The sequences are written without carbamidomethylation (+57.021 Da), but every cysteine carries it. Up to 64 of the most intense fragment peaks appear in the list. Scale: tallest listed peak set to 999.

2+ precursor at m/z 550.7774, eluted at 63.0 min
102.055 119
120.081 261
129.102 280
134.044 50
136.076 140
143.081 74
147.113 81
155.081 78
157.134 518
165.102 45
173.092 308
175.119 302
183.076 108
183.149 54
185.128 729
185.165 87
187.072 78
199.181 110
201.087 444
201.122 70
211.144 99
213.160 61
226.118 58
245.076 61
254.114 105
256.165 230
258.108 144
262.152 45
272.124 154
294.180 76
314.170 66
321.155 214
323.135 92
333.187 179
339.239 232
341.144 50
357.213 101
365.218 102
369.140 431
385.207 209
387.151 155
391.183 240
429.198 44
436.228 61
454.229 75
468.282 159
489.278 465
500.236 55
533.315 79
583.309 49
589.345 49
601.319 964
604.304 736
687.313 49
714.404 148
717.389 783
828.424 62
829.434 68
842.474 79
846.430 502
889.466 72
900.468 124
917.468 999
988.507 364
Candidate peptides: {"EAADIPLKED": "almost certain, 99%"}
Chemical formula: C47H77N11O19; Monoisotopic mass: 1099.5397 Da; Cleavages seen: 6 of 9; Protein match: Component of cytochrome oxidase (fixQ1, Q1M7U8); Location: 41-50; Organism: Rhizobium johnstonii
Explained peaks:
102.055 119 a1
120.081 261 unknown
129.102 280 unknown
134.044 50 y1
136.076 140 unknown
143.081 74 unknown
147.113 81 unknown
155.081 78 unknown
157.134 518 unknown
165.102 45 unknown
173.092 308 a2
175.119 302 unknown
183.076 108 b2-H2O
183.149 54 unknown
185.128 729 unknown
185.165 87 unknown
187.072 78 unknown
199.181 110 unknown
201.087 444 b2
201.122 70 unknown
211.144 99 unknown
213.160 61 unknown
226.118 58 unknown
245.076 61 y2-H2O
254.114 105 b3-H2O
256.165 230 unknown
258.108 144 int AAD
262.152 45 unknown
272.124 154 b3
294.180 76 unknown
314.170 66 unknown
321.155 214 unknown
323.135 92 unknown
333.187 179 unknown
339.239 232 int PLK
341.144 50 unknown
357.213 101 unknown
365.218 102 unknown
369.140 431 b4-H2O
385.207 209 unknown
387.151 155 b4
391.183 240 y3
429.198 44 unknown
436.228 61 unknown
454.229 75 unknown
468.282 159 int PLKE
489.278 465 unknown
500.236 55 b5
533.315 79 unknown
583.309 49 y5-H2O
589.345 49 unknown
601.319 964 y5
604.304 736 unknown
687.313 49 unknown
714.404 148 y6
717.389 783 unknown
828.424 62 unknown
829.434 68 y7
842.474 79 unknown
846.430 502 unknown
889.466 72 unknown
900.468 124 y8
917.468 999 unknown
988.507 364 unknown

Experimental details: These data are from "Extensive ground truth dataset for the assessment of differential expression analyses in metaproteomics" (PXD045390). The enzyme used for digestion was trypsin. For these measurements the instrument was Orbitrap Exploris 480 and fragmentation was done by HCD.